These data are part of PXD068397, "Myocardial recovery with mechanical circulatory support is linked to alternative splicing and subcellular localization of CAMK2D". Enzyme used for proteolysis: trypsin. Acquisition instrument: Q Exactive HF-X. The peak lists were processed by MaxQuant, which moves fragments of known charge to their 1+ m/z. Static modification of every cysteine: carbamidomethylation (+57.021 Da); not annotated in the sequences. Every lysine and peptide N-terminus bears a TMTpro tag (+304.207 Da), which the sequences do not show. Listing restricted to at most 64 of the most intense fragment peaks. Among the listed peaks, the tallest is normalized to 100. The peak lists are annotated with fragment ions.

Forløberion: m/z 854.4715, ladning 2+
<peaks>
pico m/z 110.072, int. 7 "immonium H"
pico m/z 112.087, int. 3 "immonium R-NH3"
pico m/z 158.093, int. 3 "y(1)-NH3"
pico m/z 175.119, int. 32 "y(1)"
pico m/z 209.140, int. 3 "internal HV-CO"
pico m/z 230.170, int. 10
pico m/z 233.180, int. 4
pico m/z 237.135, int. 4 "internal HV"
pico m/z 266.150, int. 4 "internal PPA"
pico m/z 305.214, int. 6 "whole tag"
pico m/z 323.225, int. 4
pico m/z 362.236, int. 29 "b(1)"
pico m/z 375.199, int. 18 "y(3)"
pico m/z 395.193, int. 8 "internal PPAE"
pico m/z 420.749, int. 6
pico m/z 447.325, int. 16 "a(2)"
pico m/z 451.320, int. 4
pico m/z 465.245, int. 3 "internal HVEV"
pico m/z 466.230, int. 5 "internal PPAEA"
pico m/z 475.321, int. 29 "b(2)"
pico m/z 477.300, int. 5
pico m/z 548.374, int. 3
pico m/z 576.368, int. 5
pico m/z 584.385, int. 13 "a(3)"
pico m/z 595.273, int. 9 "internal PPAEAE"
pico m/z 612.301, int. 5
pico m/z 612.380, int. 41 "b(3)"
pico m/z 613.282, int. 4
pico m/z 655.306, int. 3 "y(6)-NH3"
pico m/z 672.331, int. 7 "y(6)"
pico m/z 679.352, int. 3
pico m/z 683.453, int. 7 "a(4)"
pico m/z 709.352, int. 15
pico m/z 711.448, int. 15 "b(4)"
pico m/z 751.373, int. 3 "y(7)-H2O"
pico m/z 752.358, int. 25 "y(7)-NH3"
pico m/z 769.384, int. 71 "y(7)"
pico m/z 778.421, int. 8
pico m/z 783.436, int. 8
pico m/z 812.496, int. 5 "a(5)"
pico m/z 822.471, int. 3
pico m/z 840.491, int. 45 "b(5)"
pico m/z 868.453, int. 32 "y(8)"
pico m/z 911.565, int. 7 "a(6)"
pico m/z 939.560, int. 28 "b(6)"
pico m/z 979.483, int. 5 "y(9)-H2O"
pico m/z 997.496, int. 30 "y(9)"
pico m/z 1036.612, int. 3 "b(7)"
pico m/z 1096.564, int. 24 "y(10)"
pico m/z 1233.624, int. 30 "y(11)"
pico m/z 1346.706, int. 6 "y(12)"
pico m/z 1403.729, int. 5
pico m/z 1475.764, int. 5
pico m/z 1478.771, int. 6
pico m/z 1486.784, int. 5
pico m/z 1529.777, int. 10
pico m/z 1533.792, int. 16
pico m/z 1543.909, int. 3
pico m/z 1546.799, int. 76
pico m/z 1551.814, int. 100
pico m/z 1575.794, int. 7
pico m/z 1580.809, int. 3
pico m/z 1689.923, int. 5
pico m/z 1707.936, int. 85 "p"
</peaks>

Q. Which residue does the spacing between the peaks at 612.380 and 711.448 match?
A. The gap equals 99.068 and corresponds to valine (V), which has a residue mass of 99.068.

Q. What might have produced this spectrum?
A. GIHVEVPPAEAER - confident, 99%

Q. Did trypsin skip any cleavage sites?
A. No.

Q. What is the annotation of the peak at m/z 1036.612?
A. It is b(7) at m/z 1036.612: the first 7 residues (GIHVEVP), charge 1+.

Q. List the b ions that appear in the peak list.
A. b1, b2, b3, b4, b5, b6 and b7.

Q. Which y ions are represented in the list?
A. y1, y3, y6, y7, y8, y9, y10, y11 and y12.